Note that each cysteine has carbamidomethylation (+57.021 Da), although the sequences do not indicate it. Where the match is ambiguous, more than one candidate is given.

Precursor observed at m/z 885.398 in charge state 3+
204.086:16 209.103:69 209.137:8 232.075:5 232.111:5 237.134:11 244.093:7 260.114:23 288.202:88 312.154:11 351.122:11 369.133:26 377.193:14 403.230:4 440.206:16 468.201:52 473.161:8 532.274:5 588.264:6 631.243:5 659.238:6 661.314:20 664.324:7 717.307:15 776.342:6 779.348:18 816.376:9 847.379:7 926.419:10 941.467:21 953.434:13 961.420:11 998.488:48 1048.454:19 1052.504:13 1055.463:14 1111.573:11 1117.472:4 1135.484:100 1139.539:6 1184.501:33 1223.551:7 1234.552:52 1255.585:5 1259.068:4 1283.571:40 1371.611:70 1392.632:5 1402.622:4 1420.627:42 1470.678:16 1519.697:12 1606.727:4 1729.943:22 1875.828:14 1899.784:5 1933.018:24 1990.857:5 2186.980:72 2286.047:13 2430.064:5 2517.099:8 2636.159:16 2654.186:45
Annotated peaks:
y2: 288.202
y3: 403.230
y4: 532.274
y5: 661.314
y6: 776.342
y7: 847.379
y8: 961.420
y9: 1048.454
y10: 1135.484
y11: 1234.552
y12: 1371.611
y13: 1470.678
y16: 1875.828
y17: 1990.857
y19: 2186.980
y20: 2286.047
y21^2+: 1223.551
y22: 2517.099
y22^2+: 1259.068
b2: 209.103
b3: 369.133
b4: 468.201
b6: 664.324
b7: 779.348
b8: 926.419
b9: 1055.463
b10: 1184.501
b11: 1283.571
b12: 1420.627
b13: 1519.697
b14: 1606.727
y10-H2O: 1117.472
b3-H2O: 351.122
b12-H2O: 1402.622
a4: 440.206
a12: 1392.632
precursor: 2654.186
int(AC): 232.075
int(VH): 237.134
int(PVD): 312.154
int(PVDFE): 588.264
int(PVDFEE): 717.307
Top candidate: HACVPVDFEEVHVSSNADEEDIR, probability 99%
Mods: only the fixed ones | Formula: C111H168N32O42S | Share of listed intensity explained: 77% | Bond coverage: 20 of 22 | From protein: Isocitrate dehydrogenase [NAD] subunit gamma 1, mitochondrial (Idh3g, P70404) | Residues: 79-101 | Order not fixed by the main ion series: P5-V6, I22-R23

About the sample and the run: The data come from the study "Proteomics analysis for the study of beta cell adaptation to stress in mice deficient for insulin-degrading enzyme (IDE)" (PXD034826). The sample was taken from Mus musculus. Recorded for this sample: strain: NOD; material: pancreatic islets. Protease: trypsin. Analysis was carried out on timsTOF. Charge deconvolution was applied to those fragments whose charge was readable.